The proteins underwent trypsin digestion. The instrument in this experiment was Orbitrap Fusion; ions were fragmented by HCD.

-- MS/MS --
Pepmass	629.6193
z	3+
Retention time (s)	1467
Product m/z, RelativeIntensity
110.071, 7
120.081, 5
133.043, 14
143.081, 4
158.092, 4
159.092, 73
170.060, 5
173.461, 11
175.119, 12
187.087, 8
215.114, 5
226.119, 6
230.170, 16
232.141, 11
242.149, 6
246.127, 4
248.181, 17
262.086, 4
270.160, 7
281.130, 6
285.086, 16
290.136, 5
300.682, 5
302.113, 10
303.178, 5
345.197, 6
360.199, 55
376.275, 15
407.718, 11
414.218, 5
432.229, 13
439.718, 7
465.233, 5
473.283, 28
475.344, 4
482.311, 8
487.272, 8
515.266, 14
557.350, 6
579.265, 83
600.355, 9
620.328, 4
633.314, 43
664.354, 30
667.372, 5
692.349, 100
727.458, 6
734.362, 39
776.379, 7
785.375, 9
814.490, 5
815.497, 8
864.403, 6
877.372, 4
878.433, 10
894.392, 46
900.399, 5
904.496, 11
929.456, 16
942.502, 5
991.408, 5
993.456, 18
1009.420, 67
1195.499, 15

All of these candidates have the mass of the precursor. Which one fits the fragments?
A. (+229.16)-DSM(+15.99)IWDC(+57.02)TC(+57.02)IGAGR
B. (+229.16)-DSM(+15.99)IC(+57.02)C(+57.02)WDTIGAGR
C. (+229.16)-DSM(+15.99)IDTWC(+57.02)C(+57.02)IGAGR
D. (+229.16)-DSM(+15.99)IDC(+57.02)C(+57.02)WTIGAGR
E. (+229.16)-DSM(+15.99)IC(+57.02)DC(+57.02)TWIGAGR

It is A, (+229.16)-DSM(+15.99)IWDC(+57.02)TC(+57.02)IGAGR. Count of matched b and y ions: 16 for A, 10 for B, 11 for C, 10 for D and 10 for E.

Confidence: very strong, 99%
Annotation: b4 692.349; b3 579.265; Imm-W 159.092; y9 1009.420; y4 360.199; y8 894.392; y6 633.314; y7 734.362; a4 664.354; y5 473.283; b6 993.456; tag ion 230.170; b6-CH4SO 929.456; y10 1195.499; b3-CH4SO 515.266; Imm-C(cam) 133.043; b2 432.229; y1 175.119; y2 232.141; b5 878.433; internal WD 302.113; internal IGA 242.149; b1 345.197; y9-H2O 991.408; y2-NH3 215.114; y3 303.178; b2-H2O 414.218; internal C(+57.02)T 262.086; y8-NH3 877.372; y1-NH3 158.092